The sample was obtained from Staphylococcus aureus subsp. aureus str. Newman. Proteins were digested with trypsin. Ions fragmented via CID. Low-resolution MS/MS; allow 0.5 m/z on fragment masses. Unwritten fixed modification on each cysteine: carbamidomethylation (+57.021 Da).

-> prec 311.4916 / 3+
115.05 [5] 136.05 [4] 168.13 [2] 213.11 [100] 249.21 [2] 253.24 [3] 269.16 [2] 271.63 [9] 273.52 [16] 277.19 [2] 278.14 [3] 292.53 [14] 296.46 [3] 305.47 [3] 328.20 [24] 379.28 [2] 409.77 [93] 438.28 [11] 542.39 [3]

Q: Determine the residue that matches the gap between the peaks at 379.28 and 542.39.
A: Spacing 163.11 -> tyrosine (Y), residue mass 163.06.

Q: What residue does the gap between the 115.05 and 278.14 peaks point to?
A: A residue mass of 163.06, that of tyrosine (Y), matches the observed gap of 163.09.

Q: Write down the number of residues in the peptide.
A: 8 amino acid residues.

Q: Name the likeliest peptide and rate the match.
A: GGYLYHGR(+10)
Confidence: very strong, 99%

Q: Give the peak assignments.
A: [(115.05, "b2"), (136.05, "imm(Y)"), (271.63, "y4²⁺"), (273.52, "y6³⁺"), (278.14, "b3"), (292.53, "y7³⁺"), (328.20, "y5²⁺"), (379.28, "y3"), (409.77, "y6²⁺"), (438.28, "y7²⁺"), (542.39, "y4")]

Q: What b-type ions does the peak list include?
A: b2 and b3.

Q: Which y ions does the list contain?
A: y3, y4, y5, y6 and y7.

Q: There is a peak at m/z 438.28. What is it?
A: Assignment for m/z 438.28: y7²⁺, i.e. the last 7 residues (GYLYHGR), charge 2+.